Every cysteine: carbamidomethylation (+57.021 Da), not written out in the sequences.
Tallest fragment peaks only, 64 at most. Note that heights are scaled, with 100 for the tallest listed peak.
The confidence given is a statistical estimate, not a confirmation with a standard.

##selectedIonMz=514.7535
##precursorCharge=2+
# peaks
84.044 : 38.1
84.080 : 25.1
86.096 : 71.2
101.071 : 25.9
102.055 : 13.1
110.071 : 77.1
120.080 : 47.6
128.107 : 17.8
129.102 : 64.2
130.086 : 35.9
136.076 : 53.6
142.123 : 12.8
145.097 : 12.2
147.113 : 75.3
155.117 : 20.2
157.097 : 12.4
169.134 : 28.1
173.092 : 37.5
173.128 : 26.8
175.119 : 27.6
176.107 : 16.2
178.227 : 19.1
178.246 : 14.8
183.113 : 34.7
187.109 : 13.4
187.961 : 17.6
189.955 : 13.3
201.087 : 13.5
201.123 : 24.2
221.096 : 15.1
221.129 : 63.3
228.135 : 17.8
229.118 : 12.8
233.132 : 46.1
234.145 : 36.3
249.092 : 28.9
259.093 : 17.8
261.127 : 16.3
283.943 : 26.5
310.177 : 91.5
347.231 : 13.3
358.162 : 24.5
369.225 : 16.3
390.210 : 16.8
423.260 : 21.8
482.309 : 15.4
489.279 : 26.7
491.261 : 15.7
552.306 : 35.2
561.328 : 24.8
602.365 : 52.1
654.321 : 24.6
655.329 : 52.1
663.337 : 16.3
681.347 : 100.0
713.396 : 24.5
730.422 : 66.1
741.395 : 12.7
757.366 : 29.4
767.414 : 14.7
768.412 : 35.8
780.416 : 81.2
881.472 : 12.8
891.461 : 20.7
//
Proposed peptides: {"M(+15.99)TVEEIYK": 0.99}
Error: +2.8 ppm
Matched intensity: 42%
Protein's organism: Homo sapiens
Precursor neutral mass: 1027.492 Da
Cleavage: one end was not made by the enzyme
Residues whose order the peaks leave open: none
Explained peaks: 147.113: y1, 310.177: y2, 423.260: y3, 552.306: y4, 681.347: y5, 780.416: y6, 881.472: y7, 249.092: b2, 129.102: y1-H2O, 130.086: y1-NH3, 663.337: y5-H2O, 655.329: b6-CH4SO, 221.096: a2, 358.162: int. VEE, 84.044: imm(E-H2O), 84.080: imm(K-NH3), 86.096: imm(L/I), 102.055: imm(E), 136.076: imm(Y)

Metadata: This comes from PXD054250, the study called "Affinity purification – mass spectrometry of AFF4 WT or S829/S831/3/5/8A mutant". The sample originates from Homo sapiens. Experimental condition: strain: HEK293T; material: cells; treatment: insulin; dose: 100 nM; time: 30 min; extract: anti-FLAG immunoprecipitation. Protein cleavage by trypsin. Measurements were performed with Orbitrap Fusion Lumos as the instrument. These are deconvoluted peaks, so an ion of higher charge, the precursor included, can appear at its 1+ m/z.